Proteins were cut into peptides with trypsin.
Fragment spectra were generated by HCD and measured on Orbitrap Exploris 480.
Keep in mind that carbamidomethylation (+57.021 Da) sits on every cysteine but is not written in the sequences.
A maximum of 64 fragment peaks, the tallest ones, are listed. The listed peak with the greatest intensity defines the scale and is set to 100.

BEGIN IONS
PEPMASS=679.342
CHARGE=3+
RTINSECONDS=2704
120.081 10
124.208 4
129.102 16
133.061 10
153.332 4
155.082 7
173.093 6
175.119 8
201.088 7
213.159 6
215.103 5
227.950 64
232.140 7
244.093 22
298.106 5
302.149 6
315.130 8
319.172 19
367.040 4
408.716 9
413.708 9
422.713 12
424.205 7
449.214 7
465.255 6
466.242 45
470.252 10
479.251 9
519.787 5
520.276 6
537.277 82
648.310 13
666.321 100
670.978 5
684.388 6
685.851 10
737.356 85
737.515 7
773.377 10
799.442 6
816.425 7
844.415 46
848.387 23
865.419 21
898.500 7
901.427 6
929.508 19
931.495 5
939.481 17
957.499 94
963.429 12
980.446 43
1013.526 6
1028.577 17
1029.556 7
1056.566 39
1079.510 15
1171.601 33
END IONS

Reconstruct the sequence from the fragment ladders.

The precursor ion at m/z 679.342 carries charge 3+, so its neutral mass is 2035.004 Da.

y-ion series, C-terminus onward, starting at 19.018 (water plus a proton):
y1 175.119: +156.101 = R
y2 232.140: +57.021 = G
y3 319.172: +87.032 = S
y4 466.242: +147.070 = F
y5 537.277: +71.035 = A
y6 666.321: +129.044 = E
y7 737.356: +71.035 = A
y8 865.419: +128.063 = Q
y9 980.446: +115.027 = D
y10 1079.510: +99.064 = V
Remainder from the last y ion to MH+: 956.50 = a stretch that the mass alone does not identify

b series read N-terminus first; origin at a proton (1.007):
b ion 773.377: +772.370 = a stretch that the mass alone does not identify
b ion 844.415: +71.038 = A
b ion 957.499: +113.084 = L/I
b ion 1056.566: +99.067 = V
b ion 1171.601: +115.035 = D

Putting the steps together: [gap 772.370]ALVDQAEAFSGR. This is not a full sequence. Each L may be isoleucine.

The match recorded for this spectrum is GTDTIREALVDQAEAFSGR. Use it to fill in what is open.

772.370 = GTDTIRE (calculated 772.372)
The peptide's calculated mass is 2034.997 Da.

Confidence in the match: 99%
Marked peaks: 120.081 is immonium F, 173.093 is internal EA-CO, 175.119 is y1, 201.088 is internal EA, 213.159 is internal LV, 215.103 is internal VD, 232.140 is y2, 244.093 is internal DQ, 302.149 is y3-NH3, 315.130 is internal DQA, 319.172 is y3, 413.708 is b8-H2O++, 422.713 is b8++, 424.205 is y8-H2O++, 449.214 is y4-NH3, 466.242 is y4, 470.252 is b9-H2O++, 479.251 is b9++, 519.787 is b10-H2O++, 520.276 is b10-NH3++, 537.277 is y5, 648.310 is y6-H2O, 666.321 is y6, 685.851 is b13++, 737.356 is y7, 773.377 is b7, 816.425 is a8, 844.415 is b8, 848.387 is y8-NH3, 865.419 is y8, 929.508 is a9, 939.481 is y17++, 957.499 is b9, 980.446 is y9, 1028.577 is a10, 1056.566 is b10, 1079.510 is y10, 1171.601 is b11